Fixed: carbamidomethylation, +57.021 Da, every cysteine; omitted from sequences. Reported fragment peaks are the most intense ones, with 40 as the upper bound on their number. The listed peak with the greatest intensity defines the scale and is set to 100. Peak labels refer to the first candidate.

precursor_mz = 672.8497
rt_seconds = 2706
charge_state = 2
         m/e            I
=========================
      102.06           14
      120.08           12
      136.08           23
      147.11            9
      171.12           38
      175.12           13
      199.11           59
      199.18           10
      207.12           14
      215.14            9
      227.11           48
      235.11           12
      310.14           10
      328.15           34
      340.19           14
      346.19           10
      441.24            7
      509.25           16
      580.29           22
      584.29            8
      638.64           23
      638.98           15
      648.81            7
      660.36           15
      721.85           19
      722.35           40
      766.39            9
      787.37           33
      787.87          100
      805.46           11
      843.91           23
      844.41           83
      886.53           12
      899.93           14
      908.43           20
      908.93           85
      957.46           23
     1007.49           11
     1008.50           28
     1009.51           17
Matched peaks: immonium F 120.08; immonium Y 136.08; y1 147.11; a2 207.12; b2 235.11; y9 805.46; y11 1009.51
Call: YATGFSAASALSAK (confidence 0.40); alternatively none of these (confidence 0.60)
Observed mass: 1343.685 Da

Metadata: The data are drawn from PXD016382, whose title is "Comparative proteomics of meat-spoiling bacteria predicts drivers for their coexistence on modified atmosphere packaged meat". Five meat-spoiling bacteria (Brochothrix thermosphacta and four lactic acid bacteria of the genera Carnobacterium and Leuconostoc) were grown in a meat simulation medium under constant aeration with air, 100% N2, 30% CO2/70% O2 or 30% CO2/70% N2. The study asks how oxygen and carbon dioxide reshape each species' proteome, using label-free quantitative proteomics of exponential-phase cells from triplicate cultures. Experimental condition: material: bacterial cells; medium: meat simulation medium; time: exponential growth phase. Enzyme: trypsin. These are HCD spectra acquired on Q Exactive HF-X.